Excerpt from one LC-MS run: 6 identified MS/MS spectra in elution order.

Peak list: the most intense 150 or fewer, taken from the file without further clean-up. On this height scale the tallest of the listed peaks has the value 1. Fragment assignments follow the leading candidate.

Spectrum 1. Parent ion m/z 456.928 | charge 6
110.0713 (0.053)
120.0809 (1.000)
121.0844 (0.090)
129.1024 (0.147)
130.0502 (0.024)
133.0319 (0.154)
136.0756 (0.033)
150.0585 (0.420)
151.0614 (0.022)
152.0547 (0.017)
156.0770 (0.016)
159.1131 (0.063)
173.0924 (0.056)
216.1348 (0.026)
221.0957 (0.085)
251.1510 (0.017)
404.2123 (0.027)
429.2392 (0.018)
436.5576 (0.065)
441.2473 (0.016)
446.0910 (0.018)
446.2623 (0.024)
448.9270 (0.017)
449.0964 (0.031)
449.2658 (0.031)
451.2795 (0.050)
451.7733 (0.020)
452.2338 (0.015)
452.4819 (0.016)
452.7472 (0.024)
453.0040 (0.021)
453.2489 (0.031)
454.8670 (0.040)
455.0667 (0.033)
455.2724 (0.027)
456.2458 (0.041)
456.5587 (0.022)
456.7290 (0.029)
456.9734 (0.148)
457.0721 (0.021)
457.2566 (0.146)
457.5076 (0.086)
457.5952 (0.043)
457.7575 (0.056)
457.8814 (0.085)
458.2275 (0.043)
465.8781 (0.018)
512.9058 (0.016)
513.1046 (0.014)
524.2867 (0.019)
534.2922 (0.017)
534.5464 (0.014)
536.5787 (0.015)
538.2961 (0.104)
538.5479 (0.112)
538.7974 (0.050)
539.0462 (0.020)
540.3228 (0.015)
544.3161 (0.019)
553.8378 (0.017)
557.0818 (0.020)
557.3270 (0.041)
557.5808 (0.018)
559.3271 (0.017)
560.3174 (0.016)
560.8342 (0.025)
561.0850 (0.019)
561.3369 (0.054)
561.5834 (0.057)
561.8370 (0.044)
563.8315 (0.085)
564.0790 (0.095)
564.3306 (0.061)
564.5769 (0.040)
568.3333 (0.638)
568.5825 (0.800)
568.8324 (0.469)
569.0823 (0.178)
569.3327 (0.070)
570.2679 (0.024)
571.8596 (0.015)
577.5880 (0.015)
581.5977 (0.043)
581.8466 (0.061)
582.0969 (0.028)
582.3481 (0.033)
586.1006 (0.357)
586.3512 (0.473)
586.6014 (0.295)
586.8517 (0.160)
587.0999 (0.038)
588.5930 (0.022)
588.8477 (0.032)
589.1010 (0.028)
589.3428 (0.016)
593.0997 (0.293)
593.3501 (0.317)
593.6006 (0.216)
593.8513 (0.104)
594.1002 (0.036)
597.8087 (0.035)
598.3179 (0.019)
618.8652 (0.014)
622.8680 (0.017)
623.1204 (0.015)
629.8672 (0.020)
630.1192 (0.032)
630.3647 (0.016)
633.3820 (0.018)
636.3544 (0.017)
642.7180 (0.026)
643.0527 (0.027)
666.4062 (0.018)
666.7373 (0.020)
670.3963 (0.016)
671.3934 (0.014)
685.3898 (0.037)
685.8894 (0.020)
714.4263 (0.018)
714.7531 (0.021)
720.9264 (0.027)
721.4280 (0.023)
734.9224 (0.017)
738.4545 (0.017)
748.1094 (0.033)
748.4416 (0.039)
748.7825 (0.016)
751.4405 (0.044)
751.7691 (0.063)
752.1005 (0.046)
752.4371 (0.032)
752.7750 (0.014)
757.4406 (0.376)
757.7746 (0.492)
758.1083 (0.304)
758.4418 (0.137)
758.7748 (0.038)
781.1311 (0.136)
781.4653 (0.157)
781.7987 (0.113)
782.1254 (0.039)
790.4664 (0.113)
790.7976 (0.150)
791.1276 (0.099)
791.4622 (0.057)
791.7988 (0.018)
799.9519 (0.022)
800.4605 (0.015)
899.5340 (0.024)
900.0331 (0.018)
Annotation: 120.0809 (imm(F)); 121.0844 (imm(F) isotope); 130.0502 (b1+); 150.0585 (y1+); 151.0614 (y1+ isotope); 173.0924 (b3++); 221.0957 (y2+); 451.2795 (b8++); 457.2566 (int(QRAT)); 544.3161 (b5+); 757.4406 (b20+++); 757.7746 (b20+++ isotope); 758.1083 (b20+++ 2nd isotope); 758.4418 (b20+++ 3rd isotope); 790.4664 (b21+++); 790.7976 (b21+++ isotope); 791.1276 (b21+++ 2nd isotope); 791.4622 (b21+++ 3rd isotope)
ID: (ac)-SSKKAKTKTTKKRPQRATSNVFAM
Certainty: fairly high, 90%
Could also be: none
Formula: C117H206N38O35S | Explained intensity: 29% | Bonds covered: 8 of 23 | From protein: Myosin regulatory light chain 12B (MYL12B, O14950) | Position in protein: 2-25

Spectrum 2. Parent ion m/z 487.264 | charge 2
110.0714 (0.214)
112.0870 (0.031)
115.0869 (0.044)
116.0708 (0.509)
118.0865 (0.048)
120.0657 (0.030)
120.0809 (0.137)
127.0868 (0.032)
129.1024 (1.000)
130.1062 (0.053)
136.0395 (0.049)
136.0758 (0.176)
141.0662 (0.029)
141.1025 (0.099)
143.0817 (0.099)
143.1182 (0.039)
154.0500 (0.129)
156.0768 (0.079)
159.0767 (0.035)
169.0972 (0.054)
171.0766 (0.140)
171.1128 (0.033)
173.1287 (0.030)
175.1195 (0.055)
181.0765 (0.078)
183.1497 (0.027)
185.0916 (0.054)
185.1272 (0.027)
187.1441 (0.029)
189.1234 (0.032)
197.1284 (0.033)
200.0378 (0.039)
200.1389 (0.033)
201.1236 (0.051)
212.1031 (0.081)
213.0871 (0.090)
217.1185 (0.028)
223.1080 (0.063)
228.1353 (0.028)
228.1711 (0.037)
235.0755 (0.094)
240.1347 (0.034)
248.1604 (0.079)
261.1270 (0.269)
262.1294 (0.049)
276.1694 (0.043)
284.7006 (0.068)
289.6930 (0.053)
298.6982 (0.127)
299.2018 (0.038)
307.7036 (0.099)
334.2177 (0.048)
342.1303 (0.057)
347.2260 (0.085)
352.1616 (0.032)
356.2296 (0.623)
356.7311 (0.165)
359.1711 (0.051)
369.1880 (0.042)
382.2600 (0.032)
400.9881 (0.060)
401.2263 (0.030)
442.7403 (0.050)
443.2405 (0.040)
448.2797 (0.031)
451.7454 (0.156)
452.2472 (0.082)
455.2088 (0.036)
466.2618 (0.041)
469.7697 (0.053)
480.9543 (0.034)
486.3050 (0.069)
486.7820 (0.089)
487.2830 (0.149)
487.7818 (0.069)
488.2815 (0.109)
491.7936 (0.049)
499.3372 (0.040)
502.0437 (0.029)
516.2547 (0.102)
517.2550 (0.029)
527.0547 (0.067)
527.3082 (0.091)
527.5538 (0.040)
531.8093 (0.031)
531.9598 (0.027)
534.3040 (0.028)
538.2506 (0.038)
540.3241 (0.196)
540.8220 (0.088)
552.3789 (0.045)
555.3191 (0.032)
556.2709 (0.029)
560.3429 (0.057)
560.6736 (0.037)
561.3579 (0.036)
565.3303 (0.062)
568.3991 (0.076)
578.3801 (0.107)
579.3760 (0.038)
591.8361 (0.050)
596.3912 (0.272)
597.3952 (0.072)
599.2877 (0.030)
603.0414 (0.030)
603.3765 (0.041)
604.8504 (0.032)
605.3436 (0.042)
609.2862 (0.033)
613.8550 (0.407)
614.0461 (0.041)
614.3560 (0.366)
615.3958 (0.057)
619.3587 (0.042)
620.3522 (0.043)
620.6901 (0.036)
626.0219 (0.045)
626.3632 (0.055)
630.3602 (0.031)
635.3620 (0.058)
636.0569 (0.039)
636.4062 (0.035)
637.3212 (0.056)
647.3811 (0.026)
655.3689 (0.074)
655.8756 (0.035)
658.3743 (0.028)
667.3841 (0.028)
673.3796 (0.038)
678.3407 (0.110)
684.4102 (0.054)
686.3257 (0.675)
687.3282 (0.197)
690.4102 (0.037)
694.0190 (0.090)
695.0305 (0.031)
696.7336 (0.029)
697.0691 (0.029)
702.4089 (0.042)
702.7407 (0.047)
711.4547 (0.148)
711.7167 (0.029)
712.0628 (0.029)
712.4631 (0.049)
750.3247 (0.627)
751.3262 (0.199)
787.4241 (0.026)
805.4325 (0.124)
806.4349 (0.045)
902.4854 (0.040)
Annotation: 120.0657 (y1+); 141.1025 (a2+); 169.0972 (b2+); 248.1604 (y2+); 347.2260 (y3+); 442.7403 (y8-H2O++); 443.2405 (y8-H2O++ isotope); 448.2797 (y4+); 451.7454 (y8++); 452.2472 (y8++ isotope); 561.3579 (y5+); 609.2862 (b6-H2O+); 673.3796 (y6-NH3+); 690.4102 (y6+); 787.4241 (y7-H2O+); 805.4325 (y7+); 806.4349 (y7+ isotope); 902.4854 (y8+)
ID: APDELTVKT
Certainty: fairly high, 90%
Could also be: none
Formula: C42H72N10O16 | Explained intensity: 8% | Bonds covered: 8 of 8 | From protein: Heat shock protein beta-1 (HSPB1, P04792) | Position in protein: 105-113

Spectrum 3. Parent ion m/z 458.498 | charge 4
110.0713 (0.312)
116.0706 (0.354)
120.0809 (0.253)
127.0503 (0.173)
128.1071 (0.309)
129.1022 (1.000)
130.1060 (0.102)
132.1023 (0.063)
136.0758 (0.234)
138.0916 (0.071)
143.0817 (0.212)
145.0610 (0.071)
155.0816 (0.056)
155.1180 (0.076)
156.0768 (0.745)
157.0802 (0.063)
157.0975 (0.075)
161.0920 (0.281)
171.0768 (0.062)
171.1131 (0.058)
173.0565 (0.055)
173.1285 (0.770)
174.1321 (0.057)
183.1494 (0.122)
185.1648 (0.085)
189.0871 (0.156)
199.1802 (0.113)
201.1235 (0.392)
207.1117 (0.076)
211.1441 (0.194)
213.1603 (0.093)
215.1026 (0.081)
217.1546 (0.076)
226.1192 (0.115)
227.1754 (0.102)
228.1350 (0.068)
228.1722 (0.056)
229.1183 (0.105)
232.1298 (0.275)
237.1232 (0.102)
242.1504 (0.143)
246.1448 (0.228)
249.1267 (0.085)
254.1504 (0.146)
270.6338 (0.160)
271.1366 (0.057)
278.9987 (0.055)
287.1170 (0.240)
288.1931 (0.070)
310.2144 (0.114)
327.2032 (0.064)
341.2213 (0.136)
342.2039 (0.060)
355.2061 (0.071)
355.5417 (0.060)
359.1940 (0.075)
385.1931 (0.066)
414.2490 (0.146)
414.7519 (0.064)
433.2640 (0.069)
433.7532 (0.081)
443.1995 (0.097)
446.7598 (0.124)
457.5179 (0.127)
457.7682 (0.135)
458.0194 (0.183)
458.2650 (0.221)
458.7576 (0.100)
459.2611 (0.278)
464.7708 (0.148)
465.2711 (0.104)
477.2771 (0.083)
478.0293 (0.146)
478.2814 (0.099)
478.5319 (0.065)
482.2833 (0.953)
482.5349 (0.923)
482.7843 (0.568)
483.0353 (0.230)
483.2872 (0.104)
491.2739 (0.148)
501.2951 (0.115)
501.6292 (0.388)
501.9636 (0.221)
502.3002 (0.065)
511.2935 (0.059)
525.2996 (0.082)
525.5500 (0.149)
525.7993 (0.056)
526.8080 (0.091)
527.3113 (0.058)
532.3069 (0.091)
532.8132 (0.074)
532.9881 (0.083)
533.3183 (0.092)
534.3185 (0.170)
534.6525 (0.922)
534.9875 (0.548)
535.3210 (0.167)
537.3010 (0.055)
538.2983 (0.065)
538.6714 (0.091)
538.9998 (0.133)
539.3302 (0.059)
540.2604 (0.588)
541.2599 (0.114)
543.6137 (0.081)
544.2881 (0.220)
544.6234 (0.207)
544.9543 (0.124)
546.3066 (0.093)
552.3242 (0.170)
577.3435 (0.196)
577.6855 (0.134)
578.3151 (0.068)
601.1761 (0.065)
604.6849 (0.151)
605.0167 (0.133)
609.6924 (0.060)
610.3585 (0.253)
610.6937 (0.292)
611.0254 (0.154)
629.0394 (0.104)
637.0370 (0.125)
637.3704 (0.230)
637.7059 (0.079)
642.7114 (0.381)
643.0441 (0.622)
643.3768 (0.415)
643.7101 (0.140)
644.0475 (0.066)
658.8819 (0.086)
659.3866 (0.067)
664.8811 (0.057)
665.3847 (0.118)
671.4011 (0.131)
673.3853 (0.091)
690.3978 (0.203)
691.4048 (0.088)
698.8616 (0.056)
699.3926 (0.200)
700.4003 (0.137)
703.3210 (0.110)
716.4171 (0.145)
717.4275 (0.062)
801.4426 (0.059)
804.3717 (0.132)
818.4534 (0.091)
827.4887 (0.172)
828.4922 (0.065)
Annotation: 110.0713 (imm(H)); 120.0809 (imm(F)); 136.0758 (imm(Y)); 156.0768 (y1+); 157.0802 (y1+ isotope); 173.1285 (a2+); 174.1321 (a2+ isotope); 201.1235 (b2+); 254.1504 (int(PGV)); 270.6338 (y5++); 271.1366 (y5++ isotope); 287.1170 (y2+); 385.1931 (int(PGVM)); 540.2604 (y5+); 541.2599 (y5+ isotope); 544.2881 (y14+++); 544.6234 (y14+++ isotope); 544.9543 (y14+++ 2nd isotope); 552.3242 (int(PARVQ)); 699.3926 (int(PARVQF)); 700.4003 (int(PARVQF) isotope); 703.3210 (y6+); 804.3717 (y7+)
ID: VTPARVQFKTYPGVMH
Certainty: fairly high, 90%
Could also be: none
Formula: C84H131N23O21S | Explained intensity: 21% | Bonds covered: 6 of 15 | From protein: Acyl-protein thioesterase 2 (LYPLA2, O95372) | Position in protein: 195-210

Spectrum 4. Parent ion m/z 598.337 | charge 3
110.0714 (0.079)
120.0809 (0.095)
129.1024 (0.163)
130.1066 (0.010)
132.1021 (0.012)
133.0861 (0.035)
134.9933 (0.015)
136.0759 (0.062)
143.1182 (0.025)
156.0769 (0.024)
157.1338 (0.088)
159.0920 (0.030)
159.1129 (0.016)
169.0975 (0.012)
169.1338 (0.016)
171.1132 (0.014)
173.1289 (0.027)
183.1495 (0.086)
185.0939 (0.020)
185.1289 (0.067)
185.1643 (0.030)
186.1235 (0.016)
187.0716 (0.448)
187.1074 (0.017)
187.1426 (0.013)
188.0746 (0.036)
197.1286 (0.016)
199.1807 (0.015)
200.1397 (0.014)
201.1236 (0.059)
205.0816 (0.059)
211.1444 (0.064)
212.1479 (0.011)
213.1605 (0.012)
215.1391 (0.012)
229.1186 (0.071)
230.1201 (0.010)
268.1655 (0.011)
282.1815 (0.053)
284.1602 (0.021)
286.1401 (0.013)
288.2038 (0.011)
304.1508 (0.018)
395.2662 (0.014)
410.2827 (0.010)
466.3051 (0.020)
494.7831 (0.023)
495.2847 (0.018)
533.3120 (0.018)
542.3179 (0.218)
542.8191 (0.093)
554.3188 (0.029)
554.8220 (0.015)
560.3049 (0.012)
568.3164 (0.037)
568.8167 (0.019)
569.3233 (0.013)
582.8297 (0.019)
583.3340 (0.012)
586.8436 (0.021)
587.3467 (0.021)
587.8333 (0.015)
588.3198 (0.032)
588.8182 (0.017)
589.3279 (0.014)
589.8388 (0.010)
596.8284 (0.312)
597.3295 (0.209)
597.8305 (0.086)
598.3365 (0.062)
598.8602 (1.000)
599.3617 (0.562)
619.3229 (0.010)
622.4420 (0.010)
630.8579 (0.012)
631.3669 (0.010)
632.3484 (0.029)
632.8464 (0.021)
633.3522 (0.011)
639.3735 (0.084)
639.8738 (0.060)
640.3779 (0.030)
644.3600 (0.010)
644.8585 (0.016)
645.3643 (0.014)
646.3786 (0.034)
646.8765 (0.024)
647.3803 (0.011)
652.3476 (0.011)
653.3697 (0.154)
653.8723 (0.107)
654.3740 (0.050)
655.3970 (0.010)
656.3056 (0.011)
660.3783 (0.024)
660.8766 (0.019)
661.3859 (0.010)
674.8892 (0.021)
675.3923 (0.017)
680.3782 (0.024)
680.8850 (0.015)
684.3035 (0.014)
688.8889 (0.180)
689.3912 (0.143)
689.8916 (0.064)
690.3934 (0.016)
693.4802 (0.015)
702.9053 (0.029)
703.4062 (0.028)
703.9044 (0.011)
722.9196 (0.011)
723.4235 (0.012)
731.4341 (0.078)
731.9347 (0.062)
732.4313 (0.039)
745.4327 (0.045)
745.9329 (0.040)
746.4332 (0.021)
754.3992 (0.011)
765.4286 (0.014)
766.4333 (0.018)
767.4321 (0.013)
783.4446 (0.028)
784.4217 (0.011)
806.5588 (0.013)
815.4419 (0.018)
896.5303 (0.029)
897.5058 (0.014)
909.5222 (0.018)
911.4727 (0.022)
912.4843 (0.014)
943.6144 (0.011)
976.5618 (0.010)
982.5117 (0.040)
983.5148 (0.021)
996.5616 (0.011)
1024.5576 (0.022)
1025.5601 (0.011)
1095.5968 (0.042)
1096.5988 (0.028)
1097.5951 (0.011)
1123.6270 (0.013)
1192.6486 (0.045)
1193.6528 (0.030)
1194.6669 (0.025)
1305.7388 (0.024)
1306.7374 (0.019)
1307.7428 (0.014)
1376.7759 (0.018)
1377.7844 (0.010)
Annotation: 110.0714 (imm(H)); 120.0809 (imm(F)); 157.1338 (a2+); 185.1289 (b2+); 187.0716 (y2-H2O+); 188.0746 (y2-H2O+ isotope); 205.0816 (y2+); 282.1815 (b3+); 286.1401 (y3-H2O+); 304.1508 (y3+); 395.2662 (b4+); 466.3051 (b5+); 586.8436 (b11++); 587.3467 (b11++ isotope); 598.3365 (parent+++); 660.3783 (b12++); 660.8766 (b12++ isotope); 680.3782 (b13-NH3++); 680.8850 (b13-NH3++ isotope); 688.8889 (b13++); 689.3912 (b13++ isotope); 689.8916 (b13++ 2nd isotope); 690.3934 (b13++ 3rd isotope); 745.4327 (b14++); 745.9329 (b14++ isotope); 746.4332 (b14++ 2nd isotope); 806.5588 (b8+); 943.6144 (b9+); 1376.7759 (b13+); 1377.7844 (b13+ isotope)
ID: LAPLAKVIHDNFGIVEG
Certainty: high, 99%
Could also be: none
Formula: C83H133N21O23 | Explained intensity: 24% | Bonds covered: 11 of 16 | From protein: Glyceraldehyde-3-phosphate dehydrogenase (GAPDH, P04406) | Position in protein: 157-173

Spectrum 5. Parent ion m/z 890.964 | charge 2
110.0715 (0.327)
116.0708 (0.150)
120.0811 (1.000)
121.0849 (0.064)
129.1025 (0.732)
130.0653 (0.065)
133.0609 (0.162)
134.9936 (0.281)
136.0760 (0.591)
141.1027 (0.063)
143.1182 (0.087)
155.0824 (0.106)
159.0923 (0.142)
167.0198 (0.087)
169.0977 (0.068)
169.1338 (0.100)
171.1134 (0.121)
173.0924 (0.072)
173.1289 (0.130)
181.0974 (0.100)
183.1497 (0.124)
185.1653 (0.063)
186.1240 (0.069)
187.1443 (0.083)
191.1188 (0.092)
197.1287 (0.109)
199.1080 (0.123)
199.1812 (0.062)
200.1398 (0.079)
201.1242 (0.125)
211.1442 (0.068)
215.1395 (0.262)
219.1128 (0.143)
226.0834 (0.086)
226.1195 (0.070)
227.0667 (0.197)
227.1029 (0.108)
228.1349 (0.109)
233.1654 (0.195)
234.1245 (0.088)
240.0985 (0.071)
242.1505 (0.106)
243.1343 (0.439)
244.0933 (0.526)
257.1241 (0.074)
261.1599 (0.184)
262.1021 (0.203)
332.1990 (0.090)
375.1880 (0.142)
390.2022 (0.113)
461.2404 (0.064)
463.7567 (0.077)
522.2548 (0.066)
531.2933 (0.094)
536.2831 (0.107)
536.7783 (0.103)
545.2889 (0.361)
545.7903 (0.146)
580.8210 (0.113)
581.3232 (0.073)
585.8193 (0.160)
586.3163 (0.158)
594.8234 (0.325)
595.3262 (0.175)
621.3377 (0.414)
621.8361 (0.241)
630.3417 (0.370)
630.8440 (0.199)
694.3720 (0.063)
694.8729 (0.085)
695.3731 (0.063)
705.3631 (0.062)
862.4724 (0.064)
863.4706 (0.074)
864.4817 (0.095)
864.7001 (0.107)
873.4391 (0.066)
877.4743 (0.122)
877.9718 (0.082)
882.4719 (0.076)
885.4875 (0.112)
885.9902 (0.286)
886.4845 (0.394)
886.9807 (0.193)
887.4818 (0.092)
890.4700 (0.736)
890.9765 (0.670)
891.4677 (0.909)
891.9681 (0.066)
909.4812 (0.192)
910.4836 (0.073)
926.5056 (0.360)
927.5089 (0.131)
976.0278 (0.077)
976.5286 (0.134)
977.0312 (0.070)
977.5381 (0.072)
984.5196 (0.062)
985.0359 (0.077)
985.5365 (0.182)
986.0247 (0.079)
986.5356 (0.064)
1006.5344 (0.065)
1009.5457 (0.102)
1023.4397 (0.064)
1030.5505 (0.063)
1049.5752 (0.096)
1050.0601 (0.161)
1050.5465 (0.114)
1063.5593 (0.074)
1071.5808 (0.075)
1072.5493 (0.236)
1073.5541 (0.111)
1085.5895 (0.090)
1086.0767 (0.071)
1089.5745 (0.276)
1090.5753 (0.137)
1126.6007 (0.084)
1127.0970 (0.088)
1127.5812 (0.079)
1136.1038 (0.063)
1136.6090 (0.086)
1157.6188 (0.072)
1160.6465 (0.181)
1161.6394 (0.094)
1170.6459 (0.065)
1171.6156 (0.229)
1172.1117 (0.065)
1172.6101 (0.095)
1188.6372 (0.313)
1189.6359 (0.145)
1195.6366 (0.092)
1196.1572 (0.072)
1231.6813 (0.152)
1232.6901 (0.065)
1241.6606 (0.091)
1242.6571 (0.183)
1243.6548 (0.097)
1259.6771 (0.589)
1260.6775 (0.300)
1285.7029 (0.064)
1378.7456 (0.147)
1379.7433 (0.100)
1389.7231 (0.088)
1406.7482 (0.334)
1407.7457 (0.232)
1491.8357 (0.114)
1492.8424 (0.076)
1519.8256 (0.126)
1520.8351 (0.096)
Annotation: 120.0811 (imm(F)); 121.0849 (imm(F) isotope); 133.0609 (y1+); 136.0760 (imm(Y)); 143.1182 (int(VA-CO)); 171.1134 (int(VA)); 187.1443 (int(LT-CO)); 191.1188 (int(AF-CO)); 197.1287 (int(LT-H2O)); 215.1395 (int(LT)); 219.1128 (int(AF)); 233.1654 (int(FL-CO)); 240.0985 (b2-NH3+); 242.1505 (int(QL)); 243.1343 (int(LE)); 244.0933 (y2-H2O+); 257.1241 (b2+); 261.1599 (int(FL)); 262.1021 (y2+); 332.1990 (int(AFL)); 375.1880 (y3+); 390.2022 (int(FLE)); 461.2404 (int(AFLE)); 463.7567 (b8++); 522.2548 (y4+); 536.2831 (b9-H2O++); 536.7783 (b9-NH3++); 545.2889 (b9++); 545.7903 (b9++ isotope); 585.8193 (b10-H2O++); 586.3163 (b10-H2O++ isotope); 594.8234 (b10++); 595.3262 (b10++ isotope); 621.3377 (b11-H2O++); 621.8361 (b11-H2O++ isotope); 630.3417 (b11++); 630.8440 (b11++ isotope); 694.8729 (b12-H2O++); 695.3731 (b12-H2O++ isotope); 909.4812 (b8-NH3+); 910.4836 (b8-NH3+ isotope); 926.5056 (b8+); 927.5089 (b8+ isotope); 1072.5493 (b9-NH3+); 1073.5541 (b9-NH3+ isotope); 1089.5745 (b9+); 1090.5753 (b9+ isotope); 1160.6465 (a10+); 1171.6156 (b10-NH3+); 1172.6101 (b10-NH3+ isotope); 1188.6372 (b10+); 1189.6359 (b10+ isotope); 1231.6813 (a11+); 1232.6901 (a11+ isotope); 1241.6606 (b11-H2O+); 1242.6571 (b11-NH3+); 1243.6548 (b11-NH3+ isotope); 1259.6771 (b11+); 1260.6775 (b11+ isotope); 1378.7456 (a12+); 1379.7433 (a12+ isotope); 1389.7231 (b12-NH3+); 1406.7482 (b12+); 1407.7457 (b12+ isotope); 1491.8357 (a13+); 1492.8424 (a13+ isotope); 1519.8256 (b13+); 1520.8351 (b13+ isotope)
ID: QQLARLTDYVAFLEN
Certainty: high, 99%
Could also be: none
Formula: C80H125N21O25 | Explained intensity: 55% | Bonds covered: 8 of 14 | From protein: COP9 signalosome complex subunit 8 (COPS8, Q99627) | Position in protein: 195-209

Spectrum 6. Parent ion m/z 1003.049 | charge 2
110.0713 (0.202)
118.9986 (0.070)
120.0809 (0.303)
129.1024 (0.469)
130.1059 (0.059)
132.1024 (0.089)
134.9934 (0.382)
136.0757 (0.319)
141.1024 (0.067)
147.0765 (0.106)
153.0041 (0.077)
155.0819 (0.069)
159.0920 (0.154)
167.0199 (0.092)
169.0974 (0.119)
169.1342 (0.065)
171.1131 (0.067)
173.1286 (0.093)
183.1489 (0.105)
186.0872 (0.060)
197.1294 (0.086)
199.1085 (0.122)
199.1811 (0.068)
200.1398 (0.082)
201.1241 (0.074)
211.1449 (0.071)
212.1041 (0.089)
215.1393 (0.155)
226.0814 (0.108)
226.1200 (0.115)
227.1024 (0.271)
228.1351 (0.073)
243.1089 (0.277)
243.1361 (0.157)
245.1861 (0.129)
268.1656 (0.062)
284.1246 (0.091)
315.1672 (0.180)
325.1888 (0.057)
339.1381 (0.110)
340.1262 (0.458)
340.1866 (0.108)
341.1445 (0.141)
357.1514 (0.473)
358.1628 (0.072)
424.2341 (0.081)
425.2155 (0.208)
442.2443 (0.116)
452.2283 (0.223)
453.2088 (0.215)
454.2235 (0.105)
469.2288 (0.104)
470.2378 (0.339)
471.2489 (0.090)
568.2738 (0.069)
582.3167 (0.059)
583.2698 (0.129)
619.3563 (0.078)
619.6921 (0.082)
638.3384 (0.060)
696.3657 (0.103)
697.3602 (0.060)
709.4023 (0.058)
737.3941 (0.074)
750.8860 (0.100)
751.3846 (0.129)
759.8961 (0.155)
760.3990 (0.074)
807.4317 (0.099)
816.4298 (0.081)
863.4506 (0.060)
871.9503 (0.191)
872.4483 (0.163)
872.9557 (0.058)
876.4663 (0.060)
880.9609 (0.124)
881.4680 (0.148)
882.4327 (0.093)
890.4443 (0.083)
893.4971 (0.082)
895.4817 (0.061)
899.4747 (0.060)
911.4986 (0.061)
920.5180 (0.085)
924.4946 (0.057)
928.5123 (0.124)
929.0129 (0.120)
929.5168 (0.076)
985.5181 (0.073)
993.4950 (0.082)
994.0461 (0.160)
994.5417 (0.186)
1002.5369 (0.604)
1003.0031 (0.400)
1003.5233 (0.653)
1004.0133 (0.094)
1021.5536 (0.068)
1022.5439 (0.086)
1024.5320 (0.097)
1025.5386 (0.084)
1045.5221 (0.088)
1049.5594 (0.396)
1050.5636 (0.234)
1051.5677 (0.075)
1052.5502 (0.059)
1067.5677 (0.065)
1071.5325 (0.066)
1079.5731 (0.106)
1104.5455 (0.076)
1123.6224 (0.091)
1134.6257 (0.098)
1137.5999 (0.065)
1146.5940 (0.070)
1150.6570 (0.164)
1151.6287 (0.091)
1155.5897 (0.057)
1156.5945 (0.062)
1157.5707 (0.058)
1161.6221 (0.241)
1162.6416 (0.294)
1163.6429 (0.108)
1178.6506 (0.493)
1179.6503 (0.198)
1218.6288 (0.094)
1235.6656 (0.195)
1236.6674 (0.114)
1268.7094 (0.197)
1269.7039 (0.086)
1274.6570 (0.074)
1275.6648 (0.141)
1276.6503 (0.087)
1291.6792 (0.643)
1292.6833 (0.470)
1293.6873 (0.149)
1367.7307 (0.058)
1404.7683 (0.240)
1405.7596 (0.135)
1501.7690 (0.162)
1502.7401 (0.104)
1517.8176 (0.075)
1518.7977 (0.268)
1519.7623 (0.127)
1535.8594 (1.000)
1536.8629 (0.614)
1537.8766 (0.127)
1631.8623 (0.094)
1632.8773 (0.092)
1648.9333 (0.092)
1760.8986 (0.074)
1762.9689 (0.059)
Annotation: 132.1024 (y1+); 141.1024 (int(PA-CO)); 155.0819 (int(GP)); 159.0920 (imm(W)); 169.0974 (int(PA)); 171.1131 (int(AV)); 183.1489 (int(LP-CO)); 199.1085 (int(PE-CO)); 200.1398 (int(NL-CO)); 211.1449 (int(LP)); 212.1041 (int(GGP)); 215.1393 (int(EI-CO)); 226.0814 (b2-NH3+); 227.1024 (int(PE)); 228.1351 (int(NL)); 243.1089 (b2+); 243.1361 (int(EI)); 245.1861 (y2+); 268.1656 (int(PAV)); 284.1246 (int(GPE)); 325.1888 (int(NLP)); 339.1381 (b3-H2O+); 340.1262 (b3-NH3+); 340.1866 (int(PEI)); 341.1445 (int(GGPE)); 357.1514 (b3+); 442.2443 (a4+); 452.2283 (b4-H2O+); 453.2088 (b4-NH3+); 469.2288 (int(PEIE)); 470.2378 (b4+); 582.3167 (int(PEIEL)); 709.4023 (a7+); 737.3941 (b7+); 750.8860 (b14-H2O++); 751.3846 (b14-NH3++); 759.8961 (b14++); 760.3990 (b14++ isotope); 807.4317 (b15-H2O++); 816.4298 (b15++); 871.9503 (b16-H2O++); 872.4483 (b16-H2O++ isotope); 872.9557 (b16-H2O++ 2nd isotope); 876.4663 (b8-NH3+); 880.9609 (b16++); 881.4680 (b16++ isotope); 893.4971 (b8+); 994.0461 (parent-H2O++); 994.5417 (parent-H2O++ isotope); 1079.5731 (b9+); 1161.6221 (b10-NH3+); 1178.6506 (b10+); 1179.6503 (b10+ isotope); 1218.6288 (b11-NH3+); 1235.6656 (b11+); 1236.6674 (b11+ isotope); 1268.7094 (y11+); 1269.7039 (y11+ isotope); 1274.6570 (b12-H2O+); 1275.6648 (b12-NH3+); 1501.7690 (b14-NH3+); 1518.7977 (b14+); 1535.8594 (y14+); 1536.8629 (y14+ isotope); 1537.8766 (y14+ 2nd isotope); 1631.8623 (b15+); 1632.8773 (b15+ isotope); 1648.9333 (y15+); 1760.8986 (b16+); 1762.9689 (y16+)
ID: QNNLPAVRWVGGPEIELI
Certainty: high, 99%
Could also be: none
Formula: C91H145N25O26 | Explained intensity: 50% | Bonds covered: 12 of 17 | From protein: T-complex protein 1 subunit epsilon (CCT5, P48643) | Position in protein: 316-333

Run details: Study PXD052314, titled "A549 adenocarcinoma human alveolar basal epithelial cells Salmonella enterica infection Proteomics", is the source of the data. Organisms in this study: Escherichia coli and Homo sapiens. The study asks whether proteasome-derived peptides act as antimicrobial defense peptides and how proteasome composition changes during bacterial infection. A549 lung epithelial cells were infected with Salmonella enterica for 1 or 4 hours in triplicate and analysed by whole-cell shotgun proteomics, peptidomics of proteasome-derived peptides (MAPP) and proteasome pull-down proteomics. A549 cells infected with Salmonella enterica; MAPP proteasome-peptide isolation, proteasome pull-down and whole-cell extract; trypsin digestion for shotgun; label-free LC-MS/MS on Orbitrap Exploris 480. Conditions of this sample: strain: A549; material: cells. No protease was added before measurement. Instrument: Orbitrap Exploris 480; fragmentation: HCD.